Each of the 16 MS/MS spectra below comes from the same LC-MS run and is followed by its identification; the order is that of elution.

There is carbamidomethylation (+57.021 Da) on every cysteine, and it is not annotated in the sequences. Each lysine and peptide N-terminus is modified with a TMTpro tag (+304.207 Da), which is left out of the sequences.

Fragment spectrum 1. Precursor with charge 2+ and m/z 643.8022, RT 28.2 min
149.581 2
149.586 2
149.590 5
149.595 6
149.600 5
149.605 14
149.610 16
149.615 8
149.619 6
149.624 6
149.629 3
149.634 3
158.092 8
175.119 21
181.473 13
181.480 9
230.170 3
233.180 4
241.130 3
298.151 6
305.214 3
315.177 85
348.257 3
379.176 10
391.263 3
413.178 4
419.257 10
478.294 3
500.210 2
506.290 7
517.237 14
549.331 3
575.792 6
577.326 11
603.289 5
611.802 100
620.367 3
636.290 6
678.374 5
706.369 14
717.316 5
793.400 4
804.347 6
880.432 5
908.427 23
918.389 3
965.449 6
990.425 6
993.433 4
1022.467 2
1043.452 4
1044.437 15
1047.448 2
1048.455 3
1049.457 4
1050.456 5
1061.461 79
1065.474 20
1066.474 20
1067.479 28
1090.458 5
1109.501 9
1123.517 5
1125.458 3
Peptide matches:
1) NSAESDGM[Oxidation]R	very high
Ion assignments:
ion	m/z
y1	175.119
y3	379.176
b1	419.257
b2	506.290
b3	577.326
b4	706.369
b5	793.400
b6	908.427
b7	965.449
y1-17	158.092
y3-64	315.177
y5-64	517.237
y7-64	717.316
y8-64	804.347
a1	391.263
a2	478.294
a3	549.331
a4	678.374
a6	880.432
p-64(2+)	611.802
tag ion	305.214

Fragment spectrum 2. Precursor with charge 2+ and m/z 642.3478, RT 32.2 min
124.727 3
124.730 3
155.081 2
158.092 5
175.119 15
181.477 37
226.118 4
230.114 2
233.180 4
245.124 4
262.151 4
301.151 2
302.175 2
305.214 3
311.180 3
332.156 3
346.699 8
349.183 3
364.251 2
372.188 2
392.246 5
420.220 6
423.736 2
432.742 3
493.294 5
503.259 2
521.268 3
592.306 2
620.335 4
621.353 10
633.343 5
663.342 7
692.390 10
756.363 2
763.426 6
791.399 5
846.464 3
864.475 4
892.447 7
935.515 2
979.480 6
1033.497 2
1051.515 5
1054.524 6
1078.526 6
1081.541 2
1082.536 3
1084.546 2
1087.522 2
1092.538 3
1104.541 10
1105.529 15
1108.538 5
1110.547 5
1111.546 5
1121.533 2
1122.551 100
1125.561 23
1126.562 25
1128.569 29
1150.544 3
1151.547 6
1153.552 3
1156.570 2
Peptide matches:
1) STQAATASSR	very high
Ion assignments:
ion	m/z
y1	175.119
y2	262.151
y3	349.183
y4	420.220
y5	521.268
y6	592.306
y7	663.342
y8	791.399
y9	892.447
b1	392.246
b2	493.294
b3	621.353
b4	692.390
b5	763.426
b6	864.475
b7	935.515
y1-17	158.092
y2-17	245.124
y3-17	332.156
y5-18	503.259
b6-18	846.464
a1	364.251
p-18(2+)	633.343
int. TQA	301.151
int. TQAA	372.188
tag ion	305.214

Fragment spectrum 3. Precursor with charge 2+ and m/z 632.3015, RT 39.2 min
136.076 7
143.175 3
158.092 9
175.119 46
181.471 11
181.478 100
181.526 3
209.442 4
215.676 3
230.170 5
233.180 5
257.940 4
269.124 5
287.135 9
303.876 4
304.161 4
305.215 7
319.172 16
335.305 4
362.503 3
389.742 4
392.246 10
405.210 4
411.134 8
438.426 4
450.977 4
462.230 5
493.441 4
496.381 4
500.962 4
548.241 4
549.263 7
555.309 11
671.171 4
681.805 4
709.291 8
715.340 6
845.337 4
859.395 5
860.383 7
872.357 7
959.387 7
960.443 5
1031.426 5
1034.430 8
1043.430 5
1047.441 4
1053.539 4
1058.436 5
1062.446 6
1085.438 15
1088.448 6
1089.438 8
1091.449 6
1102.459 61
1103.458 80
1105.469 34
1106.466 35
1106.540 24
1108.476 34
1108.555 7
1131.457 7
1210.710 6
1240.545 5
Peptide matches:
1) SYCSGTER	very high
Ion assignments:
ion	m/z
y1	175.119
y2	304.161
y3	405.210
y4	462.230
y5	549.263
y6	709.291
y7	872.357
b1	392.246
b2	555.309
b3	715.340
b5	859.395
b6	960.443
y1-17	158.092
y2-17	287.135
immonium Y	136.076
tag ion	305.215

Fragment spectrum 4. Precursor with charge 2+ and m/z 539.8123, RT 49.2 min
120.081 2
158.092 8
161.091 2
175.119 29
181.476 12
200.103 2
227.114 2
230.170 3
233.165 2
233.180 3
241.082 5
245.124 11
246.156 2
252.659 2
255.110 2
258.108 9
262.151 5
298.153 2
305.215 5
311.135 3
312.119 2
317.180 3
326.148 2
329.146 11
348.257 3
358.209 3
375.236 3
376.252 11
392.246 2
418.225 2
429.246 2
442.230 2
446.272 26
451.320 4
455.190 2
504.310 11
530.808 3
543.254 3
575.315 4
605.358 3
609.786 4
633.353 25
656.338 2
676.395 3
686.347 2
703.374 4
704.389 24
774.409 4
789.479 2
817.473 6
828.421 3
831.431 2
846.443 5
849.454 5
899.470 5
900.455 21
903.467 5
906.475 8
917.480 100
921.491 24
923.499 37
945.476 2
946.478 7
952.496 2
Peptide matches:
1) AQEALSR	very high
Ion assignments:
ion	m/z
y1	175.119
y2	262.151
y3	375.236
y4	446.272
y5	575.315
y6	703.374
b1	376.252
b2	504.310
b3	633.353
b4	704.389
b5	817.473
y1-17	158.092
y2-17	245.124
y3-17	358.209
y4-17	429.246
y6-17	686.347
a1	348.257
a3	605.358
a4	676.395
a5	789.479
p-18(2+)	530.808
int. QEA-18	311.135
int. QEA	329.146
int. QEAL	442.230
tag ion	305.215

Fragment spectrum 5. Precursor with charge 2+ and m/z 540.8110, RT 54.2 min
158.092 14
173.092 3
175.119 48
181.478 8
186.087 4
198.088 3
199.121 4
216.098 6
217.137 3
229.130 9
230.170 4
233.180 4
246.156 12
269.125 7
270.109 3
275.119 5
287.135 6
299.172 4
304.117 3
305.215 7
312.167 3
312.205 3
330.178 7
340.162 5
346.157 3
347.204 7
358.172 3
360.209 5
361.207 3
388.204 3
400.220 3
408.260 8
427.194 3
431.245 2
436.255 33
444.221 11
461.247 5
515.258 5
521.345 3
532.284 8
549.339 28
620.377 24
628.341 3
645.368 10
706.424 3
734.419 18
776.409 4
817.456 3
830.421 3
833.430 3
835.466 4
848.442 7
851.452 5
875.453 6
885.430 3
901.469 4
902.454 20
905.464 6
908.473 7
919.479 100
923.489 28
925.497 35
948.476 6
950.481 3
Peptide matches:
1) MIANTAR	very high
Ion assignments:
ion	m/z
y1	175.119
y2	246.156
y3	347.204
y4	461.247
y5	532.284
y6	645.368
b1	436.255
b2	549.339
b3	620.377
b4	734.419
b5	835.466
y1-17	158.092
y2-17	229.130
y3-17	330.178
y4-17	444.221
y5-17	515.258
y6-17	628.341
b5-18	817.456
a1	408.260
a2	521.345
a4	706.424
int. TA	173.092
int. AN	186.087
int. NT-18	198.088
int. NT	216.098
int. ANT-18	269.125
int. ANT	287.135
int. IAN	299.172
int. ANTA	358.172
int. IANT	400.220
tag ion	305.215

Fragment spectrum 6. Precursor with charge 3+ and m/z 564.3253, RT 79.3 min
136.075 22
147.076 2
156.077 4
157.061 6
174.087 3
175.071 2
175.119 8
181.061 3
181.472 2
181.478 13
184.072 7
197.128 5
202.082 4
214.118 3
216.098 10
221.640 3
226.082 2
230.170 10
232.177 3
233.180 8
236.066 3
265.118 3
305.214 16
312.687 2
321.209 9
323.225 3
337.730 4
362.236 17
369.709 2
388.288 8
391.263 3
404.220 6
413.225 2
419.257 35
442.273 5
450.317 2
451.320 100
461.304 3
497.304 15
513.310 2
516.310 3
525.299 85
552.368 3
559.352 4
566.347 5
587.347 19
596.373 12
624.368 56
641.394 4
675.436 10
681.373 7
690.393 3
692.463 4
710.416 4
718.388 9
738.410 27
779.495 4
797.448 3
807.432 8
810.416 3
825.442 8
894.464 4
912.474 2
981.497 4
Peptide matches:
1) GYVNSSSQIK	very high
Ion assignments:
ion	m/z
y1	451.320
y3	692.463
y4	779.495
b1	362.236
b2	525.299
b3	624.368
b4	738.410
b5	825.442
b6	912.474
y3-17	675.436
b5-18	807.432
b6-18	894.464
b7-18	981.497
a2	497.304
a3	596.373
a4	710.416
a5	797.448
int. SS-28	147.076
int. SS-18	157.061
int. NS-28	174.087
int. SS	175.071
int. NS-18	184.072
int. NS	202.082
int. VN	214.118
int. SQ	216.098
immonium Y	136.075
tag ion	305.214

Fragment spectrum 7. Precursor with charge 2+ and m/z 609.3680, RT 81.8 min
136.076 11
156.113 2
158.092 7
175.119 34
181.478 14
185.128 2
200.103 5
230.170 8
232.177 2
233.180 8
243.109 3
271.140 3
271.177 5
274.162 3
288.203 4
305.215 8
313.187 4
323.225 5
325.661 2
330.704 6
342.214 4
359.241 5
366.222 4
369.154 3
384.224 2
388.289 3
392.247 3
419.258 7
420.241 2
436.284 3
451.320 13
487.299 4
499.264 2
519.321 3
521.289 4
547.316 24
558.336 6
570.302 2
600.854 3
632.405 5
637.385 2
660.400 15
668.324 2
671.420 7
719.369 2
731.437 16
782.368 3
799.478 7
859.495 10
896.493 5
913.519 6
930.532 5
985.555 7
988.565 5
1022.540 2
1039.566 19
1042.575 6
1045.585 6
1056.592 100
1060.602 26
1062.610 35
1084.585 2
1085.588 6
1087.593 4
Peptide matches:
1) NQLAQALR	very high
Ion assignments:
ion	m/z
y1	175.119
y2	288.203
y3	359.241
y4	487.299
y5	558.336
y6	671.420
y7	799.478
b1	419.258
b2	547.316
b3	660.400
b4	731.437
b5	859.495
b6	930.532
y1-17	158.092
y2-17	271.177
y3-17	342.214
a2	519.321
a3	632.405
p-17(2+)	600.854
int. AQA	271.140
int. QLA	313.187
int. LAQA	384.224
tag ion	305.215

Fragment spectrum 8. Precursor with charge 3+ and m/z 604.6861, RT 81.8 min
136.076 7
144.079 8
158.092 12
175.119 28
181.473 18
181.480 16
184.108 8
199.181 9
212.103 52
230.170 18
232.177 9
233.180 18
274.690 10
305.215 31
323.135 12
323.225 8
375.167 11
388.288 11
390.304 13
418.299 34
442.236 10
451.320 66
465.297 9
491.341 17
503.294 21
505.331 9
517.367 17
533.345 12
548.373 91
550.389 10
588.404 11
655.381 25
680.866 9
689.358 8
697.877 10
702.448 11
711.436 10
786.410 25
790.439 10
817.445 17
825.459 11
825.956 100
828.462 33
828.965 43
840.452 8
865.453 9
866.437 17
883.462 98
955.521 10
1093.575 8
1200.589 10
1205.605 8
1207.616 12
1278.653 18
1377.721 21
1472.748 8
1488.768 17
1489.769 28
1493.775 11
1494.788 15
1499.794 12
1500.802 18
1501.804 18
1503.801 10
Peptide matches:
1) IVANARPPGELQSR	very high
Ion assignments:
ion	m/z
y1	175.119
y4	503.294
y6	689.358
y7	786.410
y8	883.462
y8(2+)	442.236
y13(2+)	697.877
b1	418.299
b2	517.367
b3	588.404
b4	702.448
b6(2+)	465.297
b10(2+)	655.381
y1-17	158.092
y8-18	865.453
y8-17	866.437
y10-17	1093.575
y11-17	1207.616
y12-17	1278.653
y13-17	1377.721
a1	390.304
tag ion	305.215

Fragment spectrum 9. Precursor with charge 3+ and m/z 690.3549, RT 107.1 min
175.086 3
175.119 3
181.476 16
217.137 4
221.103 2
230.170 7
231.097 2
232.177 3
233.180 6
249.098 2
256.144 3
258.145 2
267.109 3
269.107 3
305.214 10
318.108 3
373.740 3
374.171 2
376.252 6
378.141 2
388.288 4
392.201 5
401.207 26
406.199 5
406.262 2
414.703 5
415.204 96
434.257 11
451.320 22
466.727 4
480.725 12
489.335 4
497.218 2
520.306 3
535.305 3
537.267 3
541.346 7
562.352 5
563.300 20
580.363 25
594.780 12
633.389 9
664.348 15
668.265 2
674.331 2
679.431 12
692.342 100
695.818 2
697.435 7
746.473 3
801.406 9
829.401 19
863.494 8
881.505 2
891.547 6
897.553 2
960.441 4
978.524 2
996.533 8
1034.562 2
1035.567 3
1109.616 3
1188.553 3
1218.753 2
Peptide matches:
1) EEEHMIDW[Oxidation]VEK	very high
Ion assignments:
ion	m/z
y1	451.320
y2	580.363
y3	679.431
y4	881.505
y5	996.533
y6	1109.616
b1	434.257
b2	563.300
b3	692.342
b4	829.401
b4(2+)	415.204
b5	960.441
b5(2+)	480.725
b6(2+)	537.267
b7	1188.553
b7(2+)	594.780
b8(2+)	695.818
y2-18	562.352
y4-18	863.494
y5-18	978.524
b3-18	674.331
b4-18(2+)	406.199
a1	406.262
a2	535.305
a3	664.348
a4	801.406
int. EH-18	249.098
int. EH	267.109
int. HM	269.107
int. DW[Oxidation]	318.108
int. HMID	497.218
tag ion	305.214

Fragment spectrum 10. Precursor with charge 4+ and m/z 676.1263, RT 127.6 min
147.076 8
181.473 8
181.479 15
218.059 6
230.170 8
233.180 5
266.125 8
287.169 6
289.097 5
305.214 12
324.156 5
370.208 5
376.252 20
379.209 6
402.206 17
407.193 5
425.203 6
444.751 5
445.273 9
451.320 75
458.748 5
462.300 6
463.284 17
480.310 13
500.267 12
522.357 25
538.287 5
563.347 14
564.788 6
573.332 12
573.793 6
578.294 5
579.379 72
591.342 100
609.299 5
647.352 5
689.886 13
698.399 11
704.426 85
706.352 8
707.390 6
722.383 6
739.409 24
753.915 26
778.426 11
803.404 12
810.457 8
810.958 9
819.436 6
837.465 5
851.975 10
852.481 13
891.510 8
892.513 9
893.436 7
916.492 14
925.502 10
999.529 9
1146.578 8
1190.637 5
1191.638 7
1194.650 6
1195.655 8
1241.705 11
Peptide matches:
1) ASQLPPETLHQITELCGAK	very high
Ion assignments:
ion	m/z
y1	451.320
y2	522.357
y3	579.379
y4	739.409
y4(2+)	370.208
y15(2+)	999.529
b1	376.252
b2	463.284
b3	591.342
b4	704.426
b9	1241.705
b10(2+)	689.886
b11(2+)	753.915
b12(2+)	810.457
b14(2+)	925.502
y4-17	722.383
y11-18(2+)	778.426
b2-18	445.273
b3-18	573.332
b13-18(2+)	851.975
b14-18(2+)	916.492
a3	563.347
int. CG	218.059
int. HQ	266.125
int. CGA	289.097
int. PPE	324.156
int. LHQ	379.209
int. PPET	425.203
int. PPETL	538.287
int. PETLH	578.294
int. PETLHQ	706.352
tag ion	305.214
b12(2+) 13C	810.958
b13-18(2+) 13C	852.481

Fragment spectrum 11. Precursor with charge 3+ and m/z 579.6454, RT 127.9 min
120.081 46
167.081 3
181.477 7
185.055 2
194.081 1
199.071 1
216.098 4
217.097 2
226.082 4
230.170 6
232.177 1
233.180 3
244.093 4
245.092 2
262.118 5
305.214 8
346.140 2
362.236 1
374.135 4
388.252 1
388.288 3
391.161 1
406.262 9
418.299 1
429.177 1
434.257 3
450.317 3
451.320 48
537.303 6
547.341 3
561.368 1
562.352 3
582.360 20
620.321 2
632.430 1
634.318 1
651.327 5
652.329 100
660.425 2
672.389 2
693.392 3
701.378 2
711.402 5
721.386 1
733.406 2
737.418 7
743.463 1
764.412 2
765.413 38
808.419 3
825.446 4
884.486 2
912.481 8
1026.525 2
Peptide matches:
1) TMDIFNEMK	very high
Ion assignments:
ion	m/z
y1	451.320
y2	582.360
y3	711.402
y4	825.446
b1	406.262
b2	537.303
b3	652.329
b4	765.413
b5	912.481
b6	1026.525
y3-18	693.392
y4-17	808.419
b3-18	634.318
a4	737.418
a5	884.486
int. NE-28	216.098
int. NE-18	226.082
int. NE	244.093
int. FN	262.118
int. FNE	391.161
immonium F	120.081
tag ion	305.214

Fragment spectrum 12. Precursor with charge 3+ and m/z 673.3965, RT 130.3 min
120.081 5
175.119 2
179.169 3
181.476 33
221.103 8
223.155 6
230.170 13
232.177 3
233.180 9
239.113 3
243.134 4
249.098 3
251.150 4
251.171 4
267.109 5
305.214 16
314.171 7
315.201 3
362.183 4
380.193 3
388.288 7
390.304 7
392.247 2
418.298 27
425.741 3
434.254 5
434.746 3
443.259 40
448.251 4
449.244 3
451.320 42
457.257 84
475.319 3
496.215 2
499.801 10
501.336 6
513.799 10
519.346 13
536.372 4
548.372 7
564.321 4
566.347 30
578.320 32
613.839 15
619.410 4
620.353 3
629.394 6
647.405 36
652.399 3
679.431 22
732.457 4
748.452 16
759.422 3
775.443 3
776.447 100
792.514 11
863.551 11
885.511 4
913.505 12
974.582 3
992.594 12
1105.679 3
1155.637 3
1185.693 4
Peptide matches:
1) LTQEHIEALLDK	very high
Ion assignments:
ion	m/z
y1	451.320
y2	566.347
y3	679.431
y4	792.514
y5	863.551
y6	992.594
y7	1105.679
b1	418.298
b2	519.346
b3	647.405
b4	776.447
b5	913.505
b5(2+)	457.257
b6(2+)	513.799
b7	1155.637
b7(2+)	578.320
b8(2+)	613.839
y6-18	974.582
b2-18	501.336
b3-18	629.394
b4-17	759.422
b5-18(2+)	448.251
a1	390.304
a3	619.410
a4	748.452
a5	885.511
int. HI-28	223.155
int. EH-28	239.113
int. IE	243.134
int. EH-18	249.098
int. HI	251.150
int. EH	267.109
int. IEA	314.171
int. EHI-18	362.183
int. EHI	380.193
int. TQEH	496.215
tag ion	305.214

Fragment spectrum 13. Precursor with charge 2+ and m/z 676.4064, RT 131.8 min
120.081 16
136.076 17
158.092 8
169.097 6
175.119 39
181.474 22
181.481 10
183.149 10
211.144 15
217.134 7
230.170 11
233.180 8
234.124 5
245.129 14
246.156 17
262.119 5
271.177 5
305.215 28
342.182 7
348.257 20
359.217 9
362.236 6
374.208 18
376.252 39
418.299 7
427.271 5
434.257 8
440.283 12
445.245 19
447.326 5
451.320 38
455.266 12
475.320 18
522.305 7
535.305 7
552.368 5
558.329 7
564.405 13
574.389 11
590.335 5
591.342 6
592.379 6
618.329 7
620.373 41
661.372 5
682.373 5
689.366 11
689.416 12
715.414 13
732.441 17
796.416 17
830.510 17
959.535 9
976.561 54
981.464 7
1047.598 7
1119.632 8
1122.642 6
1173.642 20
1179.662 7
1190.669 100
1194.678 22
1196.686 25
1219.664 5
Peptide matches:
1) APFPLYALR	high
Ion assignments:
ion	m/z
y1	175.119
y4	522.305
y6	732.441
y8	976.561
b1	376.252
b3	620.373
b5	830.510
y1-17	158.092
y2-17	271.177
y6-17	715.414
y8-17	959.535
a1	348.257
a3	592.379
int. PFP	342.182
int. PLY	374.208
int. PLYA	445.245
int. PFPL	455.266
int. PLYAL	558.329
int. PFPLY	618.329
int. PFPLYA	689.366
immonium F	120.081
immonium Y	136.076
tag ion	305.215

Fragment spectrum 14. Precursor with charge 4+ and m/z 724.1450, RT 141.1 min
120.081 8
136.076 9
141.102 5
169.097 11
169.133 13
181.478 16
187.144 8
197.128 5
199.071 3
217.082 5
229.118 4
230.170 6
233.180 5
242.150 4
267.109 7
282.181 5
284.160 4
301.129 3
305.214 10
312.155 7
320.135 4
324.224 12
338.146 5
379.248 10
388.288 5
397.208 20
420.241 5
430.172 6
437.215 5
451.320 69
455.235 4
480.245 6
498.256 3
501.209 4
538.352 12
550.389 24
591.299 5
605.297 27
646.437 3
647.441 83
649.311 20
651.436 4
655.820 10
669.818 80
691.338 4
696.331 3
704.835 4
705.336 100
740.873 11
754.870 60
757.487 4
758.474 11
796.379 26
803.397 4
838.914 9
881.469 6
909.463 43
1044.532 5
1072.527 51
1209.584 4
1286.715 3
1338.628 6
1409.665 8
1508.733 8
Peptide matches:
1) DNDFIYHEAVPALDTLQPVK	very high
Ion assignments:
ion	m/z
y1	451.320
y2	550.389
y3	647.441
y3(2+)	324.224
b1	420.241
b3	649.311
b4	796.379
b5	909.463
b6	1072.527
b7	1209.584
b7(2+)	605.297
b8	1338.628
b8(2+)	669.818
b9	1409.665
b9(2+)	705.336
b10	1508.733
b10(2+)	754.870
b11(2+)	803.397
b12(2+)	838.914
y4-18	757.487
y4-17	758.474
b9-18(2+)	696.331
a5	881.469
a6	1044.532
int. PA-28	141.102
int. PA	169.097
int. VP-28	169.133
int. VP	197.128
int. DT-18	199.071
int. DT	217.082
int. LD	229.118
int. LQ	242.150
int. HE	267.109
int. PAL	282.181
int. YH	301.129
int. HEA-18	320.135
int. HEA	338.146
int. EAVP	397.208
int. YHE	430.172
int. HEAV	437.215
int. PALDT	498.256
int. YHEA	501.209
immonium F	120.081
immonium Y	136.076
tag ion	305.214

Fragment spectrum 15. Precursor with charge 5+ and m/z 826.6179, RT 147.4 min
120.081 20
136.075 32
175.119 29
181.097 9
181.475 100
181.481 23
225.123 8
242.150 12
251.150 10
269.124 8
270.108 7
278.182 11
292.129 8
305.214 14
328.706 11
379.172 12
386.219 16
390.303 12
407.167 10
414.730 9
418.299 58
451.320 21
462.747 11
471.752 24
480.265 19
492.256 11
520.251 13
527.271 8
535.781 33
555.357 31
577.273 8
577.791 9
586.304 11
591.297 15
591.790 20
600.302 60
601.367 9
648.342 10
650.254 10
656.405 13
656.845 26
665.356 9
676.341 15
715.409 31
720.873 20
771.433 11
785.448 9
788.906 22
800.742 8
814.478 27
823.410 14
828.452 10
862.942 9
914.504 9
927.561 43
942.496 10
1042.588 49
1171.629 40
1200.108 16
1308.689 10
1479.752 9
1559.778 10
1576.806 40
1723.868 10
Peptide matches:
1) LHTNGNQELQYQPGDHLGVFPGNHEDLVNALIER	high
Ion assignments:
ion	m/z
y1	175.119
y5	601.367
y6	715.409
y7	814.478
y8	927.561
y9	1042.588
y10	1171.629
y11	1308.689
y13	1479.752
y14	1576.806
y14(2+)	788.906
y15	1723.868
y22(2+)	1200.108
b1	418.299
b2	555.357
b2(2+)	278.182
b3	656.405
b3(2+)	328.706
y14-17	1559.778
b6-17(2+)	462.747
b8-17(2+)	591.297
a1	390.303
int. LQ	242.150
int. HL	251.150
int. PGN	269.124
int. PGD	270.108
int. QY	292.129
int. PGDH	407.167
int. PGDHL	520.251
int. PGDHLG	577.273
int. PGNHED	650.254
immonium F	120.081
immonium Y	136.075
tag ion	305.214

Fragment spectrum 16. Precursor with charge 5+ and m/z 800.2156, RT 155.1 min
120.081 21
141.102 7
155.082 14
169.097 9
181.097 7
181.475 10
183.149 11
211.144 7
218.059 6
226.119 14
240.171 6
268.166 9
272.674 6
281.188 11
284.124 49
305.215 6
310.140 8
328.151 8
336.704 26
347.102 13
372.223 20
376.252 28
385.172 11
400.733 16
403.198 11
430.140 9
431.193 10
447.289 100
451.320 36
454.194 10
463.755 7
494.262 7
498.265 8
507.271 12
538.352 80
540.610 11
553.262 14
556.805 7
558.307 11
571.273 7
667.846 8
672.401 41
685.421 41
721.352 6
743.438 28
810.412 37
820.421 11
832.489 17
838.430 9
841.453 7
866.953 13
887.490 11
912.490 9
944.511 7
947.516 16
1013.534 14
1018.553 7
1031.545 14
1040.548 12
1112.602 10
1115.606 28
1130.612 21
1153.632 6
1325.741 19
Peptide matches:
1) AAPQAGSGSVCGETASVPGLPTEGSVPLPADFFSK	high
Ion assignments:
ion	m/z
y1	451.320
y2	538.352
y3	685.421
y4	832.489
y5	947.516
y6	1018.553
y7	1115.606
y7(2+)	558.307
y9	1325.741
b1	376.252
b2	447.289
b4	672.401
b5	743.438
b7	887.490
b8	944.511
b9	1031.545
b10	1130.612
b9-18	1013.534
b10-18	1112.602
int. AP-28	141.102
int. PG	155.082
int. AP	169.097
int. LP-28	183.149
int. LP	211.144
int. CG	218.059
int. PQ	226.119
int. PGL	268.166
int. PAD	284.124
int. PTE-18	310.140
int. PTE	328.151
int. CGE	347.102
int. PTEG	385.172
int. PADF	431.193
int. PLPAD	494.262
int. PTEGSV	571.273
immonium F	120.081
tag ion	305.215

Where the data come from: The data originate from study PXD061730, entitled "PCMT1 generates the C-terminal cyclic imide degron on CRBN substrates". The study's record names Homo sapiens and Mus musculus. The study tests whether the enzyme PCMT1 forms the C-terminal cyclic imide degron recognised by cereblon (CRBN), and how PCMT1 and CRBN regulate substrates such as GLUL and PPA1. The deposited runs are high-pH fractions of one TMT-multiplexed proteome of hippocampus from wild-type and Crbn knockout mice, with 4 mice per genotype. Sample details: run type: fraction series; material: hippocampus; tmt channels: wild type and Crbn knockout mice (4 each); fraction: 14. The digestion used trypsin. Instrument: Orbitrap Eclipse (fragmentation by HCD).